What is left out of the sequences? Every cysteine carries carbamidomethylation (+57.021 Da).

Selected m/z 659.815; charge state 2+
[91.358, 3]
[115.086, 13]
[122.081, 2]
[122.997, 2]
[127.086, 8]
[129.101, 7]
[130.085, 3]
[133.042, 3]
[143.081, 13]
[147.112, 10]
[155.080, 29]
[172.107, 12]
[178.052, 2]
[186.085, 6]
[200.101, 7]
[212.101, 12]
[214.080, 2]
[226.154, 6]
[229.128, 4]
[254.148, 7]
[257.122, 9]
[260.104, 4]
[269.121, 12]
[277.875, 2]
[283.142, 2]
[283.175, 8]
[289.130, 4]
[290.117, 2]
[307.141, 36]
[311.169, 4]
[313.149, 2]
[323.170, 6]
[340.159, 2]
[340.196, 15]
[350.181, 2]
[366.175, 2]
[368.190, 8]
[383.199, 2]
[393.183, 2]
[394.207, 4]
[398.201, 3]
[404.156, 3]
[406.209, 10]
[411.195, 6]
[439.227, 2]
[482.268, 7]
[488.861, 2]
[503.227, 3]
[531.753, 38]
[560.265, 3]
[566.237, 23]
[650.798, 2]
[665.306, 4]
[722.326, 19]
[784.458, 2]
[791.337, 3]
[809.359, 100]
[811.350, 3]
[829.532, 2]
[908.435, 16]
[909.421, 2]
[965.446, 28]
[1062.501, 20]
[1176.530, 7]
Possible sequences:
1. AAGGPGVSGVCVCK [very strong]
Mods: only the fixed ones; Monoisotopic mass: 1317.6169 Da; Matched intensity: 79%; Bond coverage: 12 of 13; Protein: Insulin-like growth factor-binding protein 7 (IGFBP7, Q16270); Position in protein: 101-114; Organism: Homo sapiens; Precursor neutral mass: 1317.615 Da; Order taken from the database: none
Ion assignments: 147.112: y1+ | 307.141: y2+ | 406.209: y3+ | 566.237: y4+ | 665.306: y5+ | 722.326: y6+ | 809.359: y7+ | 965.446: y9+ | 1062.501: y10+ | 531.753: y10++ | 560.265: y11++ | 143.081: b2+ | 200.101: b3+ | 257.122: b4+ | 411.195: b6+ | 129.101: y1-H2O+ | 130.085: y1-NH3+ | 289.130: y2-H2O+ | 290.117: y2-NH3+ | 393.183: b6-H2O+ | 115.086: a2+ | 172.107: a3+ | 229.128: a4+ | 383.199: a6+ | 127.086: int. GP-CO | 155.080: int. GP | 186.085: int. AGG | 212.101: int. GGP | 254.148: int. PGV | 260.104: int. VC | 269.121: int. GGPG | 311.169: int. GPGV | 398.201: int. PGVSG | 404.156: int. SGVC | 133.042: Imm-C(cam)

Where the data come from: The sample material stems from Homo sapiens. Urine proteins processed on an MStern blot membrane plate, digested, analysed by LC-MS/MS on a Q Exactive with a 75 min gradient in DDA mode, 4 ul injection. Recorded for this sample: material: urine; method: MStern blot, Q Exactive, 75 min gradient, DDA. Fragmentation: HCD.